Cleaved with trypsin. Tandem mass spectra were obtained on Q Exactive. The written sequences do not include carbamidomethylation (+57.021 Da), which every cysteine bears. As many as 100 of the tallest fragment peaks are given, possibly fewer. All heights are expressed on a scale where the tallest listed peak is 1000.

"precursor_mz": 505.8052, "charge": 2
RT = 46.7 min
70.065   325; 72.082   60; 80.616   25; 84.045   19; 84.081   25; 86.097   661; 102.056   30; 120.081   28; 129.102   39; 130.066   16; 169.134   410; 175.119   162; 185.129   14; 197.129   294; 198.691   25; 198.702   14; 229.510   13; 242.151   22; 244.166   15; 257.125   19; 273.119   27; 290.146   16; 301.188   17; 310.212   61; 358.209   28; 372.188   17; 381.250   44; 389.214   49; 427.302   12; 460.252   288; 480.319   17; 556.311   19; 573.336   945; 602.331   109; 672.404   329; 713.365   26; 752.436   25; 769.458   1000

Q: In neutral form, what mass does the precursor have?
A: Neutral mass: 1009.596 Da; formula: (m/z − 1.00728) × 2.

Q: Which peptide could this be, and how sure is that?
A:
* AGIPVIAVDR (0.99)

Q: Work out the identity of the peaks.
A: imm(P) = 70.07, imm(V) = 72.08, imm(L/I) = 86.10, internal-PV-CO = 169.13, y1 = 175.12, internal-IA = 185.13, internal-PV = 197.13, b3 = 242.15, y2-NH3 = 273.12, y2 = 290.15, internal-IPV = 310.21, y3-NH3 = 372.19, internal-PVIA = 381.25, y3 = 389.21, y4 = 460.25, internal-PVIAV = 480.32, y5-NH3 = 556.31, y5 = 573.34, y6 = 672.40, y7-NH3 = 752.44, y7 = 769.46

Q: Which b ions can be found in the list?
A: b3.